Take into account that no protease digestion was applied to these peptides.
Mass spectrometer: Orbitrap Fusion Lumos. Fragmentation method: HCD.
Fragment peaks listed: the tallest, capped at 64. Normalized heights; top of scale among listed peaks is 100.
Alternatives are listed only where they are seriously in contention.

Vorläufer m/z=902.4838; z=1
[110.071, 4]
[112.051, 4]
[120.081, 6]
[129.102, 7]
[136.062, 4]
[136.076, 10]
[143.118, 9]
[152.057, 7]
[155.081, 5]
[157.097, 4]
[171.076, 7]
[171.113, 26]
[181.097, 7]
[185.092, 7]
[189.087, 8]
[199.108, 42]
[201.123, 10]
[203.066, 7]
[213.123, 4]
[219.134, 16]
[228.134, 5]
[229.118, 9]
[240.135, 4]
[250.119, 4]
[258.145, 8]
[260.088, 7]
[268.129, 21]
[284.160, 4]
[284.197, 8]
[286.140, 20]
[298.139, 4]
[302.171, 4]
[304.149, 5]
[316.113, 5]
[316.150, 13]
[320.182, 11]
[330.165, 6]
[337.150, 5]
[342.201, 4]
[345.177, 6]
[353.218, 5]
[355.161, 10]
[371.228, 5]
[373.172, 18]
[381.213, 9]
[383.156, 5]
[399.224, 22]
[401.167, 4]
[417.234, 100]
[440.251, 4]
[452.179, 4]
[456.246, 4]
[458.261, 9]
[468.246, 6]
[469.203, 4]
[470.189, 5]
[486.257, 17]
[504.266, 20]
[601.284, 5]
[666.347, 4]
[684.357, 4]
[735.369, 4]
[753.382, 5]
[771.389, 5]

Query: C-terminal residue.
That is leucine or isoleucine (L/I).

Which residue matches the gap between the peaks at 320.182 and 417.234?
The separation is 97.052, consistent with proline (P) at residue mass 97.053.

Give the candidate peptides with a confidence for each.
GLLDSPTSI, probability 98%

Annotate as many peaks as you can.
143.118 a(2), 157.097 internal-SP-CO, 171.076 internal-TS-H2O, 171.113 b(2), 181.097 internal-PT-H2O, 185.092 internal-SP, 189.087 internal-TS, 199.108 internal-PT, 201.123 y(2)-H2O, 203.066 internal-DS, 219.134 y(2), 229.118 internal-LD, 268.129 internal-SPT-H2O, 284.197 b(3), 286.140 internal-SPT, 298.139 internal-LDS-H2O, 302.171 y(3)-H2O, 316.150 internal-LDS, 320.182 y(3), 342.201 internal-LLD, 371.228 a(4), 373.172 internal-SPTS, 381.213 b(4)-H2O, 399.224 b(4), 401.167 internal-DSPT, 417.234 y(4), 458.261 a(5), 468.246 b(5)-H2O, 486.257 b(5), 504.266 y(5), 601.284 y(6)-H2O, 666.347 b(7)-H2O, 684.357 b(7), 753.382 b(8)-H2O, 771.389 b(8)

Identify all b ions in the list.
b2, b3, b4, b5, b7 and b8.

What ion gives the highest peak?
Ion y(4) is the peak at m/z 417.234: the last 4 residues (PTSI), charge 1+.